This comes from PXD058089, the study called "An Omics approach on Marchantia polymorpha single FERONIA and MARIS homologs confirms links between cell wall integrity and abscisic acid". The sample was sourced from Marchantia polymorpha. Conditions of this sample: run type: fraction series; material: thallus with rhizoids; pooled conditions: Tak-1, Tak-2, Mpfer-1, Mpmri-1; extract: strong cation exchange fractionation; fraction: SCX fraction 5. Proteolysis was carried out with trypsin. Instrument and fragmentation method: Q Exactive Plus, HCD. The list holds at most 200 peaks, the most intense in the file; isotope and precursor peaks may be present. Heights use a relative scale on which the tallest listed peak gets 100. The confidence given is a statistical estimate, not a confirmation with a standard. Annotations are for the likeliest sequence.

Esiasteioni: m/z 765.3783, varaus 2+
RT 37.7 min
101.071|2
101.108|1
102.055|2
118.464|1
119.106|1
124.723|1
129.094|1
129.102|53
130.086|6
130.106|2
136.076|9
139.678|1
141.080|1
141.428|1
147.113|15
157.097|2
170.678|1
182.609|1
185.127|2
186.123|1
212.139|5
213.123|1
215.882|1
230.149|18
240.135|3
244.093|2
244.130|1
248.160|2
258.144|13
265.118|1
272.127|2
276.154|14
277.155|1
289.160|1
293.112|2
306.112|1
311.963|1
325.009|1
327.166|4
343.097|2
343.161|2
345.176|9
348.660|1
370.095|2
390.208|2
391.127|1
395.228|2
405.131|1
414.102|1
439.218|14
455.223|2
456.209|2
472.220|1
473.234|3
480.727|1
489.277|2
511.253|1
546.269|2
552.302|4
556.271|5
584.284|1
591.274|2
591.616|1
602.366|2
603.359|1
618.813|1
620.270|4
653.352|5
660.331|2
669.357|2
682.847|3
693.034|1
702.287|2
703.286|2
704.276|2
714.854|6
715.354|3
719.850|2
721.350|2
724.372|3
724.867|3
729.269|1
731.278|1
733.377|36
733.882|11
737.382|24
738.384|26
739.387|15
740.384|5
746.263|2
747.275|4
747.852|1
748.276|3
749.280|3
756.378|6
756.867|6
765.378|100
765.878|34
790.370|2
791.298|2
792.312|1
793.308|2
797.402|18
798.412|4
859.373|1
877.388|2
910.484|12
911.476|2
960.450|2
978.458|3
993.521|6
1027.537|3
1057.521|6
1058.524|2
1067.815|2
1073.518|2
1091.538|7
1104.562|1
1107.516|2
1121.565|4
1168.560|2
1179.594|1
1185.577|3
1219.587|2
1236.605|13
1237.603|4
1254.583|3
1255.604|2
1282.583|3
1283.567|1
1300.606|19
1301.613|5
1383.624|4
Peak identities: y1 (147.113), y2 (276.154), y3 (439.218), y4 (552.302), y5 (653.352), y7 (797.402), y8 (910.484), y9 (1057.521), y10 (1185.577), y11 (1300.606), y12 2+ (714.854), b2 (230.149), b3 (345.176), b4 (473.234), b5 (620.270), b7 (790.370), b9 (978.458), b10 (1091.538), b10 2+ (546.269), y1-H2O (129.102), y1-NH3 (130.086), y2-H2O (258.144), y9-CH4SO (993.521), y10-NH3 (1168.560), y10-H2O 2+ (584.284), y11-CH4SO (1236.605), b2-H2O (212.139), b2-NH3 (213.123), b3-H2O (327.166), b4-H2O (455.223), b4-NH3 (456.209), b5-CH4SO (556.271), b6-CH4SO (669.357), b9-H2O (960.450), b9-H2O 2+ (480.727), b10-CH4SO (1027.537), b10-H2O (1073.518), prec-CH4SO 2+ (733.377), prec-H2O 2+ (756.378), prec-NH3 2+ (756.867), prec 2+ (765.378), int(DQ) (244.093), int(KD) (244.130), int(YE-CO) (265.118), int(LY) (277.155), int(YE) (293.112), int(DQM[+15.9949]) (391.127), imm(Q) (101.071), imm(K) (101.108), imm(E) (102.055), imm(Y) (136.076), y1-H2O M+1 (130.106), y12 2+ M+1 (715.354), prec-CH4SO 2+ M+1 (733.882), prec 2+ M+1 (765.878), y7 M+1 (798.412), y9 M+1 (1058.524), y11-CH4SO M+1 (1237.603), y11 M+1 (1301.613)
Peptide call: TKDQM[+15.9949]LGSTLYEK (confidence 99%)
Modified residues: oxidation on M5 | Monoisotopic mass: 1528.7443 Da | Precursor error: -1.5 ppm | Share of listed intensity explained: 73% | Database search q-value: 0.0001 | Neutral mass: 1528.742 Da